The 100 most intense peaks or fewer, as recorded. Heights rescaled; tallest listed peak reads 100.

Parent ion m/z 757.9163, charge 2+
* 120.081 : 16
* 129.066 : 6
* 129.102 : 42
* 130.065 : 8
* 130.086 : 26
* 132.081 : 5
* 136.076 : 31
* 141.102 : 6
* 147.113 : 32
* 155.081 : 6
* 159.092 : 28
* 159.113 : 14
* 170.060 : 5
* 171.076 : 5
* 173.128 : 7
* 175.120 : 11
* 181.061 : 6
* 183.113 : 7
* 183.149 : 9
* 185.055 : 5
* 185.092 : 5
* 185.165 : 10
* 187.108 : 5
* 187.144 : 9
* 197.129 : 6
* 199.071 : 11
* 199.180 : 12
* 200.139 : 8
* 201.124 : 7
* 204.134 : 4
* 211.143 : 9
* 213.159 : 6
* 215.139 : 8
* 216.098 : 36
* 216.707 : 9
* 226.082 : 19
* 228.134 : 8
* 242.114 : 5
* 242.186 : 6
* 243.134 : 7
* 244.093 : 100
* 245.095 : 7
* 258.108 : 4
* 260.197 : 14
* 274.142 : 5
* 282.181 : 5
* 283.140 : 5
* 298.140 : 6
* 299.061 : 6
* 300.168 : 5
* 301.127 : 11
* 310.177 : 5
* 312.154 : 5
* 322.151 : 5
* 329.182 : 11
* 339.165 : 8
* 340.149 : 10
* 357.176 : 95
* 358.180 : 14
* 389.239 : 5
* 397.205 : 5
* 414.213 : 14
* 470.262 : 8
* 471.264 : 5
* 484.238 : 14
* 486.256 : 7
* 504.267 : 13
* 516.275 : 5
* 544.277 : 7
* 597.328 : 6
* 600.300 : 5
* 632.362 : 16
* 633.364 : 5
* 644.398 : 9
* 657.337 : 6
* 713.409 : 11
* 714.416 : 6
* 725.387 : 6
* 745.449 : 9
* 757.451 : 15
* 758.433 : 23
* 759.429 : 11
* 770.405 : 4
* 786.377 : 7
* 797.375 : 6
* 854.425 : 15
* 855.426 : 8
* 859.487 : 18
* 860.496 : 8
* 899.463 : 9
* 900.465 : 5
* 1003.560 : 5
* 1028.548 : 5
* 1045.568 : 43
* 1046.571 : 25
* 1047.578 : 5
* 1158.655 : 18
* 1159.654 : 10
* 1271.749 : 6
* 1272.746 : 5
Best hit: NELIWNIKDELK
Assignment confidence: 0.99
Calculated mass: 1513.8140 Da
Intensity explained: 59%
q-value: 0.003
Measured neutral mass: 1513.818 Da
Termini: one end was not made by the enzyme
Ion assignments: y1 (147.113) | y2 (260.197) | y3 (389.239) | y4 (504.267) | y5 (632.362) | y6 (745.449) | y7 (859.487) | y8 (1045.568) | y9 (1158.655) | y10 (1271.749) | b2 (244.093) | b3 (357.176) | b4 (470.262) | y1-18 (129.102) | y1-17 (130.086) | y2-18 (242.186) | y4-18 (486.256) | y8-17 (1028.548) | b2-18 (226.082) | b3-18 (339.165) | b3-17 (340.149) | a2 (216.098) | a3 (329.182) | int NI-28 (200.139) | int EL-28 (215.139) | int NI (228.134) | int EL (243.134) | int IWN (414.213) | imm(W) (159.092) | b2 isotope (245.095) | b3 isotope (358.180) | b4 isotope (471.264) | y5 isotope (633.364) | y7 isotope (860.496) | y8 isotope (1046.571) | y8 2nd isotope (1047.578) | y9 isotope (1159.654) | y10 isotope (1272.746)

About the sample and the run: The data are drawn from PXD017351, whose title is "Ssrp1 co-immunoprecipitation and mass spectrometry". This sample is of Mus musculus origin. Anti-HA magnetic bead immunoprecipitation from cell lysates, SDS elution, SDS-PAGE, digestion and labelling; EASY-nLC 1200 coupled to Q Exactive HF-X; searched with Proteome Discoverer 2.2. Experimental condition: strain: E14 embryonic stem cells; material: cells; treatment: bait: 3HA-Ssrp1; extract: anti-HA immunoprecipitation. The protease here was trypsin. Frag. method: HCD.